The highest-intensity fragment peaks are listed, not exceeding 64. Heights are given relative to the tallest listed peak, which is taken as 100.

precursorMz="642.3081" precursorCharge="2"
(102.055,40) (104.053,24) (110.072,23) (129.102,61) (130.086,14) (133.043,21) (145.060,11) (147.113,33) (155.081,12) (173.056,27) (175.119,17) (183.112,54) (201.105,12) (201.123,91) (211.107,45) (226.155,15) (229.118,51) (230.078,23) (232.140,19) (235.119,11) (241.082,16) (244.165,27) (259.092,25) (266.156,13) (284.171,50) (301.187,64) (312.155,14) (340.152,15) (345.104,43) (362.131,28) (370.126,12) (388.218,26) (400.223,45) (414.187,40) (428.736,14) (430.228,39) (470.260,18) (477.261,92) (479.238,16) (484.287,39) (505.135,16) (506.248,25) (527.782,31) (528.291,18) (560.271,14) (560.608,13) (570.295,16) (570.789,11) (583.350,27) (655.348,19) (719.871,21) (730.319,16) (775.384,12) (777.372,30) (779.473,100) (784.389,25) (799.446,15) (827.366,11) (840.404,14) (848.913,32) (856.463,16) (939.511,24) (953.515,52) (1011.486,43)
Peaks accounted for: y1 = 147.113; y2 = 284.171; y4 = 484.287; y5 = 583.350; y7 = 779.473; y8 = 939.511; y8^2+ = 470.260; b2 = 173.056; b3 = 230.078; b4 = 345.104; b5 = 505.135; y1-H2O = 129.102; y1-NH3 = 130.086; a2 = 145.060; imm H = 110.072; imm C(cam) = 133.043
Potential peptides: {"DGGDC(+57.02)PVVSIHK": "99%"}
Modifications: carbamidomethylation on C5
Elemental formula: C53H86N16O19S
Monoisotopic mass: 1282.5976 Da
Precursor error: +3.2 ppm
Matched intensity: 29%
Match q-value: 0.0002
Source protein: Tubby C-terminal domain-containing protein (AXG93_3040s1160, A0A176VZR2)
Residues: 61-72
Measured neutral mass: 1282.602 Da
Order not fixed by the main ion series: D1-G2, P6-V7, S9-I10

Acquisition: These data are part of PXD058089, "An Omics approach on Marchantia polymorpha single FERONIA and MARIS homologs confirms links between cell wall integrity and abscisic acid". Sampled organism(s): Marchantia polymorpha. The sample: run type: fraction series; material: thallus with rhizoids; pooled conditions: Tak-1, Tak-2, Mpfer-1, Mpmri-1; extract: strong cation exchange fractionation; fraction: SCX fraction 6. Digest: trypsin. Measured on Q Exactive Plus (HCD).